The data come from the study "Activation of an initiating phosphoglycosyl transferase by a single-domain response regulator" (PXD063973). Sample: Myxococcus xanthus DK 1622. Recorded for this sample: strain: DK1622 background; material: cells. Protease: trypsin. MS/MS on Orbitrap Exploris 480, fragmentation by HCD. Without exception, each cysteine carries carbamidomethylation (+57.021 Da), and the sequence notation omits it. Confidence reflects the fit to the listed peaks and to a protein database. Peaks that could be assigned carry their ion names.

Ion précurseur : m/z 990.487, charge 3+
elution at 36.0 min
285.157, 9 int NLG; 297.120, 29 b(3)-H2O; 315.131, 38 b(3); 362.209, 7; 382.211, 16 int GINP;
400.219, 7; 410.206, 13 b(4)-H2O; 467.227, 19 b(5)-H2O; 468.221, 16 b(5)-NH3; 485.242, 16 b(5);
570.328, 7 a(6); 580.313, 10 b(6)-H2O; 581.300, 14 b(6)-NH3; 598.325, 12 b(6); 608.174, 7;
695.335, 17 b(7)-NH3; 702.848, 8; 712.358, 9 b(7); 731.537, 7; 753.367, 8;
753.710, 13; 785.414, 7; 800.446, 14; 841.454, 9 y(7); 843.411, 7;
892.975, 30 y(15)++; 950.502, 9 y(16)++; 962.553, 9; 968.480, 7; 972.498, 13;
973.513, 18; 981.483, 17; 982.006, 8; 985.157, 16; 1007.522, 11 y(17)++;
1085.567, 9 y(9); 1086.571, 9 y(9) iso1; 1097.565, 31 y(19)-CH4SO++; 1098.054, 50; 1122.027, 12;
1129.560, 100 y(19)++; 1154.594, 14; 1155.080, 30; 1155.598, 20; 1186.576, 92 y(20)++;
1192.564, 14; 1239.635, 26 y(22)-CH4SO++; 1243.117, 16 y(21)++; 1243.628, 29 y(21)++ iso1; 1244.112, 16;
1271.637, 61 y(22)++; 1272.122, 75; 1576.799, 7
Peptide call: EANLGINPM(ox)NDGEMIRLPFPPLTEER, fairly high
Modified residues: oxidation on M9
Matched intensity: 61%
Source protein: Ribosome-recycling factor (frr, Q1D1I2)
Organism: Myxococcus xanthus
Order taken from the database: E1-N3, P8-M9, G12-L17, P18-F19, P20-R26